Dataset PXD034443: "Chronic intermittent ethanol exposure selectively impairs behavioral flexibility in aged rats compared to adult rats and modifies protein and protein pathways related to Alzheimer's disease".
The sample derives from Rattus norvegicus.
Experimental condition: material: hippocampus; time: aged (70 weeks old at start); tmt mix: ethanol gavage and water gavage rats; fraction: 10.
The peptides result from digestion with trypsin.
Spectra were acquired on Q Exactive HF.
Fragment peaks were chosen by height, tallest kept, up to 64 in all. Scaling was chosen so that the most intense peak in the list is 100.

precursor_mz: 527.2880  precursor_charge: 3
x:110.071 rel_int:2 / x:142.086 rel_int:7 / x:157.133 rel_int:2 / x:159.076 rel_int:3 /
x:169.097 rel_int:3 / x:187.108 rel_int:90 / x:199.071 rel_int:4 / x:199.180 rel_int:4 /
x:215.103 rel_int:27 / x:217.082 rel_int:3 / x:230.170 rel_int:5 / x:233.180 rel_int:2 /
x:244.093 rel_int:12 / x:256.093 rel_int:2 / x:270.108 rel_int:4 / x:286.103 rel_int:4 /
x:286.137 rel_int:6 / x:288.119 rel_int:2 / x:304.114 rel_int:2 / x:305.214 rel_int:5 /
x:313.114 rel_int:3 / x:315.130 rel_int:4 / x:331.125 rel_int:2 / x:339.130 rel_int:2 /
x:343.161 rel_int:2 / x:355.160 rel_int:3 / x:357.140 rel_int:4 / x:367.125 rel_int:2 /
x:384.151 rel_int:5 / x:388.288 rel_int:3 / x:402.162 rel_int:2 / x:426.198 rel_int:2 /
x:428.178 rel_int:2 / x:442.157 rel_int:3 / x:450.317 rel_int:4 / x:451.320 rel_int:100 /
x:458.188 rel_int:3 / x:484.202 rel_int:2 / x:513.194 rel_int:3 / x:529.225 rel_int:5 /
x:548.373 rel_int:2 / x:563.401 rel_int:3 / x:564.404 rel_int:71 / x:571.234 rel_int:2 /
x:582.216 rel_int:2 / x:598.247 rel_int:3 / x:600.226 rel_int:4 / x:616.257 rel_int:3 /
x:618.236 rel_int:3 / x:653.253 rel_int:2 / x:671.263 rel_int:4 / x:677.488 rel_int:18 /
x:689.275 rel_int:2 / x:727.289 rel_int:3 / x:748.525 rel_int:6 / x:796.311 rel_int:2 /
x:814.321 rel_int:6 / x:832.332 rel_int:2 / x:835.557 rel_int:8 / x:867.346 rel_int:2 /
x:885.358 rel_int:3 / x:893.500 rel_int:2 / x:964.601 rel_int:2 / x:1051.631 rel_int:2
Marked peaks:
451.32,y1
564.40,y2
677.49,y3
748.53,y4
835.56,y5
964.60,y6
1051.63,y7
215.10,b2
286.14,b3
343.16,b4
458.19,b5
529.23,b6
616.26,b7
832.33,b9
598.25,b7-H2O
727.29,b8-H2O
814.32,b9-H2O
885.36,b10-H2O
187.11,a2
159.08,internal AS
199.07,internal SE-H2O
217.08,internal SE
244.09,internal AGD
270.11,internal ASE-H2O
286.10,internal SES-H2O
288.12,internal ASE
304.11,internal SES
315.13,internal AGDA
331.13,internal GDAS
305.21,intact tag
Best match: DVAGDASESALLK[TMTpro]
Posterior probability: 0.99
PTMs: a TMTpro tag on K13
Bond coverage: 11 of 12
Species: Rattus norvegicus
Order not fixed by the main ion series: D1-V2